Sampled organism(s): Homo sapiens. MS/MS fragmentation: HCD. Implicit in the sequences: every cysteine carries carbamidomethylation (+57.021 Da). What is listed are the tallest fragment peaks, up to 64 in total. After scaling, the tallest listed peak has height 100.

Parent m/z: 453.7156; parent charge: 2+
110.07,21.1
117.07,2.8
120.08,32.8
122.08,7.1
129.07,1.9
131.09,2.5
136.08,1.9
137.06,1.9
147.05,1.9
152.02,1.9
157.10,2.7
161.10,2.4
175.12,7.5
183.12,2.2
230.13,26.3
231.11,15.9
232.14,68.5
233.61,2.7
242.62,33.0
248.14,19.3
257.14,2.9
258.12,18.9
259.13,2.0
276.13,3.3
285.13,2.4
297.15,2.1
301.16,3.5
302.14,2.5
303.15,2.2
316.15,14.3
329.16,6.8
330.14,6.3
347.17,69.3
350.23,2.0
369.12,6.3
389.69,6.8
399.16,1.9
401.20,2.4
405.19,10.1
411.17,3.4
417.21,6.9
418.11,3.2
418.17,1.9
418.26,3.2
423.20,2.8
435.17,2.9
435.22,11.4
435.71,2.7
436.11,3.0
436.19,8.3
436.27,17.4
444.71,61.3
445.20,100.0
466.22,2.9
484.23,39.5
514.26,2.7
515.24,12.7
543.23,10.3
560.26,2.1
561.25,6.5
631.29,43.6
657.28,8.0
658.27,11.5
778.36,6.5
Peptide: QFFHN(deam)GR [almost certain, 99%]
Chemical formula: C41H55N13O11; Precursor error: +2.5 ppm; Cleavages seen: 6 of 6; Source protein: Inositol hexakisphosphate kinase 2 (IP6K2, Q9UHH9); Observed mass: 905.417 Da; Order not shown by the fragments: none
Peak labels:
110.07,21.1 "imm. H"
117.07,2.8 "n/a"
120.08,32.8 "imm. F"
122.08,7.1 "n/a"
129.07,1.9 "n/a"
131.09,2.5 "n/a"
136.08,1.9 "n/a"
137.06,1.9 "n/a"
147.05,1.9 "n/a"
152.02,1.9 "n/a"
157.10,2.7 "n/a"
161.10,2.4 "n/a"
175.12,7.5 "y1"
183.12,2.2 "n/a"
230.13,26.3 "n/a"
231.11,15.9 "n/a"
232.14,68.5 "y2"
233.61,2.7 "n/a"
242.62,33.0 "y4++"
248.14,19.3 "a2"
257.14,2.9 "internal-FH-CO"
258.12,18.9 "b2-H2O"
259.13,2.0 "n/a"
276.13,3.3 "b2"
285.13,2.4 "internal-FH"
297.15,2.1 "n/a"
301.16,3.5 "n/a"
302.14,2.5 "n/a"
303.15,2.2 "n/a"
316.15,14.3 "y5++"
329.16,6.8 "y3-H2O"
330.14,6.3 "y3-NH3"
347.17,69.3 "y3"
350.23,2.0 "n/a"
369.12,6.3 "n/a"
389.69,6.8 "y6++"
399.16,1.9 "n/a"
401.20,2.4 "n/a"
405.19,10.1 "b3-H2O"
411.17,3.4 "n/a"
417.21,6.9 "n/a"
418.11,3.2 "n/a"
418.17,1.9 "n/a"
418.26,3.2 "n/a"
423.20,2.8 "b3"
435.17,2.9 "n/a"
435.22,11.4 "n/a"
435.71,2.7 "n/a"
436.11,3.0 "n/a"
436.19,8.3 "n/a"
436.27,17.4 "n/a"
444.71,61.3 "precursor-H2O++"
445.20,100.0 "precursor-NH3++"
466.22,2.9 "y4-H2O"
484.23,39.5 "y4"
514.26,2.7 "n/a"
515.24,12.7 "n/a"
543.23,10.3 "b4-NH3"
560.26,2.1 "b4"
561.25,6.5 "n/a"
631.29,43.6 "y5"
657.28,8.0 "b5-H2O"
658.27,11.5 "n/a"
778.36,6.5 "y6"